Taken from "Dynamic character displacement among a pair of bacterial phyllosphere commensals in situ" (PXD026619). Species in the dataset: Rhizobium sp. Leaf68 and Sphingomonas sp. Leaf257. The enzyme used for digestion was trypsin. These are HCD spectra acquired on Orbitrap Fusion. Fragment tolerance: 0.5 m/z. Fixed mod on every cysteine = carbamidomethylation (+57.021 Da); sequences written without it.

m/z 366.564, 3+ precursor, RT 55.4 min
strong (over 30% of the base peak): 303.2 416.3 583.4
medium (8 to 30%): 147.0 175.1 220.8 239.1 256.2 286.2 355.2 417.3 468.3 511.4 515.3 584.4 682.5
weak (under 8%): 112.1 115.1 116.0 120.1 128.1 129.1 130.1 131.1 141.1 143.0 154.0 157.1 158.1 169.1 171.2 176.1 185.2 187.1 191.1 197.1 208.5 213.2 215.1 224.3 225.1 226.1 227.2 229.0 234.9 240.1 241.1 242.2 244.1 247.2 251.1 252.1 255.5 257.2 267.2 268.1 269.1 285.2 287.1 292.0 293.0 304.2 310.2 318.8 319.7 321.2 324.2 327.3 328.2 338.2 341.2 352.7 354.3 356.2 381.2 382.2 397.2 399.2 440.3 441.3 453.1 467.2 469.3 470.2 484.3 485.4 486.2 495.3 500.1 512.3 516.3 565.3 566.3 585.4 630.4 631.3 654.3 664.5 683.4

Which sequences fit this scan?
VRVLDVLQR
Estimated probability: 0.99
Lower-ranked matches: nothing close

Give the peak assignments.
y1+: 175.1
y2+: 303.2
y3+: 416.3
y4+: 515.3
y5+: 630.4
b2+: 256.2
b3+: 355.2
b4+: 468.3
b5+: 583.4
b6+: 682.5
y1-H2O+: 157.1
y2-H2O+: 285.2
y2-NH3+: 286.2
b2-NH3+: 239.1
b3-NH3+: 338.2
a3+: 327.3
b3+ isotope: 356.2
y3+ isotope: 417.3
b4+ isotope: 469.3
y4+ isotope: 516.3
b5+ isotope: 584.4
y5+ isotope: 631.3
b6+ isotope: 683.4

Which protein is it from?
Small ribosomal subunit protein uS8 (rpsH, A0ABU5LV86, Sphingomonas sanguinis), residues 34 to 42.

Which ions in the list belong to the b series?
b2, b3, b4, b5 and b6.